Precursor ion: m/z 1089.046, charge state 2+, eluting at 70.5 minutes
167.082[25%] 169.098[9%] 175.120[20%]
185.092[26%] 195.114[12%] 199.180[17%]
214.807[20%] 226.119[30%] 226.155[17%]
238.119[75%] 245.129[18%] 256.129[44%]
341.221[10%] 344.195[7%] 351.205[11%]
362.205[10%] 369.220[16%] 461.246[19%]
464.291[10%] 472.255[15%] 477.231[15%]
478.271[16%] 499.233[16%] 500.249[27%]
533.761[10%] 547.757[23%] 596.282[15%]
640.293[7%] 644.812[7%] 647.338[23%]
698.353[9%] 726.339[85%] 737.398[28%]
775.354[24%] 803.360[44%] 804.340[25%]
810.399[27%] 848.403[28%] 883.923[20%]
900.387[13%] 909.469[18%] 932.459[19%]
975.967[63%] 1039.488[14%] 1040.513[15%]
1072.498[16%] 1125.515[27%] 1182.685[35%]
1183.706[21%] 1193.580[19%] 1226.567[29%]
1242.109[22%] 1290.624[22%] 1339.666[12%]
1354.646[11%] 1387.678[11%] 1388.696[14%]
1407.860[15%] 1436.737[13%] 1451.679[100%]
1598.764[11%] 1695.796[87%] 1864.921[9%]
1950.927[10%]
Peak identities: y1 175.120, y4 461.246, y6 737.398, y10 1125.515, y11 1226.567, y12 1354.646, y13 1451.679, y13^2 726.339, y14 1598.764, y15 1695.796, y15^2 848.403, y16^2 883.923, y18 1950.927, y18^2 975.967, b5-H2O 464.291, a2 199.180, internal-PSA-H2O 238.119, internal-PSA 256.129, internal-PSAPF 500.249
Suggested sequence: ILPSAPFPQTGESDYLGTQR (very strong, 99%)
Mods: none
Chemical formula: C97H149N25O32
Monoisotopic mass: 2176.0800 Da
Source protein: Forkhead box protein R2 (Foxr2, Q3UM89)
Location: 102-121
Protein's organism: Mus musculus
Residues whose order the peaks leave open: P3-S4, G11-D14, Y15-L16, G17-Q19

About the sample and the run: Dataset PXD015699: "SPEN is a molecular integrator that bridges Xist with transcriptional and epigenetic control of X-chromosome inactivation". Sample organism: Mus musculus. Recorded for this sample: material: nuclear extract; extract: GFP-trap immunoprecipitate. Proteins were subjected to digestion with trypsin. Peptides were fragmented with HCD and the spectra were recorded on Q Exactive HF-X.